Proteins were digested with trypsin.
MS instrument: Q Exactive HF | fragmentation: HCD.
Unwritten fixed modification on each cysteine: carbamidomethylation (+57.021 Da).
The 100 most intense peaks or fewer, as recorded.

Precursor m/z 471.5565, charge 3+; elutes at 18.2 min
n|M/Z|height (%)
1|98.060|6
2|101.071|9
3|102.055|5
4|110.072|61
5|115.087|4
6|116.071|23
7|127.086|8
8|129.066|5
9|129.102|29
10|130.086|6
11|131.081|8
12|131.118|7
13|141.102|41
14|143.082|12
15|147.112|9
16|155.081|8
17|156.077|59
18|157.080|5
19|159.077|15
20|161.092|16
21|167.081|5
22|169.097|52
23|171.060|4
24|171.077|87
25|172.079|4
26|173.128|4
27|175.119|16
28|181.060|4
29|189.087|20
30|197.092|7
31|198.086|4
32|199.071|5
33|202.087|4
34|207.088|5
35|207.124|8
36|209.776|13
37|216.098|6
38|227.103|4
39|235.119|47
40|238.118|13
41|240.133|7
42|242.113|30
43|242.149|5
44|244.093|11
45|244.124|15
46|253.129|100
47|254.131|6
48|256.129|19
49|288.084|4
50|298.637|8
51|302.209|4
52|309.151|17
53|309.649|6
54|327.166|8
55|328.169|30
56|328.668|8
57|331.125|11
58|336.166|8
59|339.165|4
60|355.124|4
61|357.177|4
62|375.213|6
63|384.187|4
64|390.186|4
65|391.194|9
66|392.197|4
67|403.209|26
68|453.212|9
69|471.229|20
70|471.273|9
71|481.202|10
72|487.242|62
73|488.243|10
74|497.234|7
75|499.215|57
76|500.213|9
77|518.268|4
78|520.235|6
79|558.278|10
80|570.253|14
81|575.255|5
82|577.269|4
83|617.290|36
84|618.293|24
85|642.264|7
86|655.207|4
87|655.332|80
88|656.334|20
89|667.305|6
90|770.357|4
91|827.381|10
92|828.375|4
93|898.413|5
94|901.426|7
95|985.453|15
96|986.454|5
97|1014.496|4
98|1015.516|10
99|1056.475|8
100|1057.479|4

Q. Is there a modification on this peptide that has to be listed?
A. None to report.

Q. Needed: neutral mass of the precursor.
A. The m/z less the proton mass (1.00728), all multiplied by 3, is 1411.648 Da.

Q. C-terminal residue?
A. Histidine, symbol H.

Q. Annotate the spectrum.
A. y1 (156.08), y2 (253.13), y3 (390.19), y4 (487.24), y4²⁺ (244.12), y5 (558.28), y6 (655.33), y6²⁺ (328.17), y7 (770.36), y8 (827.38), y9 (898.41), y10 (985.45), y12²⁺ (577.27), b2 (189.09), b4 (357.18), y2-H2O (235.12), b2-H2O (171.08), b3-H2O (242.11), b4-H2O (339.17), b6-H2O (497.23), a2 (161.09), int AG-CO (101.07), int AG (129.07), int AS-CO (131.08), int AP-CO (141.10), int AS (159.08), int AP (169.10), int SAG-H2O (198.09), int SAG (216.10), int PAS-H2O (238.12), int APA (240.13), int AGD (244.09), int PAS (256.13), int APAS (327.17), int SAGD (331.13), int PASAG (384.19), int PAPH (403.21), int PASAGD (499.22), H immonium (110.07), y1 isotope (157.08), b2-H2O isotope (172.08), y2 isotope (254.13), y6²⁺ isotope (328.67), y4 isotope (488.24), y6 isotope (656.33), y10 isotope (986.45)

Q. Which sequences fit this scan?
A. STAPASAGDPAPHPH [99%]